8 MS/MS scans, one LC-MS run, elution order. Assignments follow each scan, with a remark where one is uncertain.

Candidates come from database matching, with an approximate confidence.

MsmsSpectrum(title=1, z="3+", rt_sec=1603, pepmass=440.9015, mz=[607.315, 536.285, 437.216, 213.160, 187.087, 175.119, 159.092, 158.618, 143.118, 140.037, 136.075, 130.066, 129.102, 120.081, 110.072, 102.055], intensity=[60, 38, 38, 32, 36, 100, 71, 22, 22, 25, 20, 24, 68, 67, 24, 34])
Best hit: AKAAGVSEAVFDR
Assignment confidence: 90%
Monoisotopic mass: 1319.6834 Da
Measured neutral mass: 1319.683 Da
Peak labels:
175.119	y1
437.216	y3
536.285	y4
607.315	y5
102.055	immonium E
120.081	immonium F

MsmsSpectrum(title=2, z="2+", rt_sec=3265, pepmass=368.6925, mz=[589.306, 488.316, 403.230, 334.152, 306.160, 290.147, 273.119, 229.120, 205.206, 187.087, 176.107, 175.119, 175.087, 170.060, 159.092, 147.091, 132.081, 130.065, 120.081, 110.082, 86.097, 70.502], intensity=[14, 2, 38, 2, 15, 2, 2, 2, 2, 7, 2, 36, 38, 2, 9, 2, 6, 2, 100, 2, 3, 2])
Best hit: unknown
Measured neutral mass: 735.370 Da

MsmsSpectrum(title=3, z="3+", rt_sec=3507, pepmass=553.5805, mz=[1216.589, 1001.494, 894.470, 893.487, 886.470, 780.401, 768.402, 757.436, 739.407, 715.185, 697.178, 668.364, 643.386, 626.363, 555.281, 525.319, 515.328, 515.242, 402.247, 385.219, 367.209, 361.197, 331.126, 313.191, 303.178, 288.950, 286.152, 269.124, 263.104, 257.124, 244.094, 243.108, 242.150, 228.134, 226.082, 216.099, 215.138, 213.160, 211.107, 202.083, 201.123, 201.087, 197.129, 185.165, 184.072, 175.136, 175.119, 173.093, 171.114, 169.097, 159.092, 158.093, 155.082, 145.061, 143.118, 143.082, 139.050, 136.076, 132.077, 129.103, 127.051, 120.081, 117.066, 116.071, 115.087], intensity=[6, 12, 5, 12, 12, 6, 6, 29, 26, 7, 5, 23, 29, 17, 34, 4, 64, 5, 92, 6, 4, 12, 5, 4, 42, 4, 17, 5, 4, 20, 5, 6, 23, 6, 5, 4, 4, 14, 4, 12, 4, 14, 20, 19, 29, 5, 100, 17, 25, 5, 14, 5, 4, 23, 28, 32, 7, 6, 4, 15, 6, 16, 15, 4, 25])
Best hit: unidentified
Measured neutral mass: 1657.720 Da

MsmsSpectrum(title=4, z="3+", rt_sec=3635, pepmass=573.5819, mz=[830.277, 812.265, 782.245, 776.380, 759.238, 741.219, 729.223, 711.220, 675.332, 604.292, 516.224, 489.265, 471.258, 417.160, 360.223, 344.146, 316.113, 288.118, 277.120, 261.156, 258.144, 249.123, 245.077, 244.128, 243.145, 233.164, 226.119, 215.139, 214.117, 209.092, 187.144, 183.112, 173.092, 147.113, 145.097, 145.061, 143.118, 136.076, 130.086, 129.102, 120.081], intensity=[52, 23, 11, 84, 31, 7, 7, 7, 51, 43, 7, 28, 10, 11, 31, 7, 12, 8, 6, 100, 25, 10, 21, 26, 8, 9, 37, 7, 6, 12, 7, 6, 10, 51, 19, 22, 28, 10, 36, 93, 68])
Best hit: not identified
Measured neutral mass: 1717.724 Da

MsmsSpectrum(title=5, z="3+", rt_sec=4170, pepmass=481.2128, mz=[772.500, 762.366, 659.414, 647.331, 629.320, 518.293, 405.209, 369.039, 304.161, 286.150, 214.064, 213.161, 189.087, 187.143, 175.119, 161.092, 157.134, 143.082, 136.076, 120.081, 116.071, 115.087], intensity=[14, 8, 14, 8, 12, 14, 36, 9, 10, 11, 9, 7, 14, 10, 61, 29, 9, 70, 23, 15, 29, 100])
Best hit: (+42.01)-MTDQDAGYETIR
Assignment confidence: 60%
Also possible: other (40%)
Measured neutral mass: 1440.617 Da
Peak labels:
175.119	y1
518.293	y4
405.209	y7^2
136.076	immonium Y

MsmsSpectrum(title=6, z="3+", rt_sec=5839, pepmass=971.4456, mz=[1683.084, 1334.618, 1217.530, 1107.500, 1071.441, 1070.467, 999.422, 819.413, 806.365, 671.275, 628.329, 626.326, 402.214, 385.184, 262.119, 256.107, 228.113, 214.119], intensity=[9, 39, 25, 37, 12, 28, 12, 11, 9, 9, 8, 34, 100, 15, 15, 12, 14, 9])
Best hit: none found
Measured neutral mass: 2911.315 Da

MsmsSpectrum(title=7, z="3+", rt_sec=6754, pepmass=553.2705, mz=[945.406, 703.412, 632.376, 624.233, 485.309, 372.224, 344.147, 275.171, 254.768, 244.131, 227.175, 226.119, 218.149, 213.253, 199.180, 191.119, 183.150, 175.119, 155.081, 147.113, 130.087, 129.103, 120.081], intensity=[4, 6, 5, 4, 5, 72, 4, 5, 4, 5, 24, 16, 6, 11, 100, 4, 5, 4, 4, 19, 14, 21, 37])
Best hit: no peptide assigned
Measured neutral mass: 1656.790 Da

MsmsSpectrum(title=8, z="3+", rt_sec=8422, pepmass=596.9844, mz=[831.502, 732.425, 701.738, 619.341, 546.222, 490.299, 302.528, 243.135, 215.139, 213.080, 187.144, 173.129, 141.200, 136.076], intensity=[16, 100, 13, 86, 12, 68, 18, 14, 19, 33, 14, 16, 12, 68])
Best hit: (-17.03)-QVEINVDYILMLVEK
Assignment confidence: 35%
Also possible: other (65%)
Measured neutral mass: 1787.931 Da
Peak labels:
619.341	y5
732.425	y6
215.139	EI-CO internal
243.135	EI internal
136.076	immonium Y

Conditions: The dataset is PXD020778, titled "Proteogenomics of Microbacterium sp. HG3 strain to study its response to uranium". The sample under study is from Microbacterium sp. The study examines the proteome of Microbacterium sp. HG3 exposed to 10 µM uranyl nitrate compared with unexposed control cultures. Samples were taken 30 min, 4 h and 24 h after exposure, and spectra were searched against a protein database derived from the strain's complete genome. The protease here was trypsin. Instrument for these spectra: Q Exactive HF.